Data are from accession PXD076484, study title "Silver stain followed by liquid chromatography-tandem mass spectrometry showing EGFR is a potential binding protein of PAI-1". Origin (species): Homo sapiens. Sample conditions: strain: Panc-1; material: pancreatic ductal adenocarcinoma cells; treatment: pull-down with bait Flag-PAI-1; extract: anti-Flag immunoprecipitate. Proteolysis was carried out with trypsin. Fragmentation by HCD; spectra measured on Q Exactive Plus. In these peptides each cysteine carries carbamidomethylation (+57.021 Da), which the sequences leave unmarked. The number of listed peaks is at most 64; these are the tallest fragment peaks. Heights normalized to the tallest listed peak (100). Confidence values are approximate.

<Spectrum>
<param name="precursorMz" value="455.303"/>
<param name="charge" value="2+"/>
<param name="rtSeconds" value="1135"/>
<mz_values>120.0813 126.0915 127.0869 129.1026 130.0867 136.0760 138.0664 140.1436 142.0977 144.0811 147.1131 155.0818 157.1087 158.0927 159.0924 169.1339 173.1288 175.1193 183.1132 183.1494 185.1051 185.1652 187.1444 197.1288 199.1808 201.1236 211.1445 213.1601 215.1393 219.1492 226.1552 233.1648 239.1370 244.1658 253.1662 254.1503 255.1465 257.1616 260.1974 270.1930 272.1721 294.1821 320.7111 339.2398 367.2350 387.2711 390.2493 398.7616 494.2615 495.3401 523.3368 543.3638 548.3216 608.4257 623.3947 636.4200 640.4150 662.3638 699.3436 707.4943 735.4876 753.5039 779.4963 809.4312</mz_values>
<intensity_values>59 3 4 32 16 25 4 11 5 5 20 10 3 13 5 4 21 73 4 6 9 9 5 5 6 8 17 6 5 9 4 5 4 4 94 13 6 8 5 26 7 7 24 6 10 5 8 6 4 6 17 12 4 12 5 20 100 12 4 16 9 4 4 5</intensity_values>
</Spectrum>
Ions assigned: internal-PG-CO (127.0869); internal-PG (155.0818); y1-H2O (157.1087); y1-NH3 (158.0927); y1 (175.1193); internal-VI-CO (185.1652); internal-VI (213.1601); b2-NH3 (253.1662); internal-PGV (254.1503); y2-NH3 (257.1616); b2 (270.1930); y6 2+ (320.7111); internal-PGVI (367.2350); y3 (387.2711); y7-NH3 2+ (390.2493); y7 2+ (398.7616); a5 (495.3401); b5 (523.3368); y5 (543.3638); a6 (608.4257); y6-NH3 (623.3947); b6 (636.4200); y6 (640.4150); a7 (707.4943); b7 (735.4876); y7-NH3 (779.4963)
ID: LRPGVIVR - 0.99
Molecular formula: C41H76N14O9
Theoretical neutral mass: 908.5920 Da
Cleavages seen: 6 of 7
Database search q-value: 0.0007
Measured neutral mass: 908.591 Da
Specificity: one end was not made by the enzyme